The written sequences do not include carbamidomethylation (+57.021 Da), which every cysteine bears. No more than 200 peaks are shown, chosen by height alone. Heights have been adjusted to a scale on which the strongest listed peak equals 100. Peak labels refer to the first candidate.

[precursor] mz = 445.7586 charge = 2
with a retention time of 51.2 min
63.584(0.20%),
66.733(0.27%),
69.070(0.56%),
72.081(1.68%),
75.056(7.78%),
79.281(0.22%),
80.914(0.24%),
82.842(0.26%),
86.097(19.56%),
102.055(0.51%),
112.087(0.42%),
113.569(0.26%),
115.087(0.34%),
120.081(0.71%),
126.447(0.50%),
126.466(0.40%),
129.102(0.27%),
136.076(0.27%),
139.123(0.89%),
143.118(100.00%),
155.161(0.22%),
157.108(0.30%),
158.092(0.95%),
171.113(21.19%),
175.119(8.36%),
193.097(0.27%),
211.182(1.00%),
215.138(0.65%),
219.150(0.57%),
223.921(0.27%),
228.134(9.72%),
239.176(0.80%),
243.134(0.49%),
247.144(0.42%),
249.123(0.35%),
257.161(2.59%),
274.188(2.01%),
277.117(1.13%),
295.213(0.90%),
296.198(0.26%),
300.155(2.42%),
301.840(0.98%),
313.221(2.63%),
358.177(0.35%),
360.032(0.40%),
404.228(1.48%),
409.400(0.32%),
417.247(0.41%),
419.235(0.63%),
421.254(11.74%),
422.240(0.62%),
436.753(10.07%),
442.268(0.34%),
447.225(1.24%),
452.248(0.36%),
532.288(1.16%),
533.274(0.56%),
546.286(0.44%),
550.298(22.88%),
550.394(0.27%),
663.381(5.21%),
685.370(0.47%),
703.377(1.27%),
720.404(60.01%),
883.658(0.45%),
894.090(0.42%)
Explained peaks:
ion	m/z
imm(V)	72.081
imm(L/I)	86.097
imm(E)	102.055
imm(R-NH3)	112.087
imm(F)	120.081
a2	143.118
y1-H2O	157.108
y1-NH3	158.092
b2	171.113
y1	175.119
internal-LE-CO	215.138
internal-FV-CO	219.150
b3	228.134
internal-LE	243.134
internal-FV	247.144
internal-EF-CO	249.123
y2-NH3	257.161
y2	274.188
internal-EF	277.117
internal-GLE	300.155
y3-NH3	404.228
y7²⁺	417.247
y3	421.254
precursor-H2O²⁺	436.753
internal-GLEF	447.225
b5-H2O	452.248
y4-H2O	532.288
y4-NH3	533.274
y4	550.298
y5	663.381
y6-NH3	703.377
y6	720.404
Top candidate: GIGLEFVR (0.99)
Share of listed intensity explained: 92%; Bond coverage: 7 of 7; Protein match: NAD(P)-binding protein (SMACR_07893, A0A8S8ZHY4); Organism: Sordaria macrospora; Residues the ladder does not order: none

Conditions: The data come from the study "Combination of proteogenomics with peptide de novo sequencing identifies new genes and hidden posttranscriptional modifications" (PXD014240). Organism: Sordaria macrospora. Recorded for this sample: strain: R19027 (wild type); genotype: wild type; genome: PRJNA391581; material: mycelium; time: 7 days; medium: BMM liquid medium; method: trypsin digestion, pH 8. Cleavage enzyme: trypsin.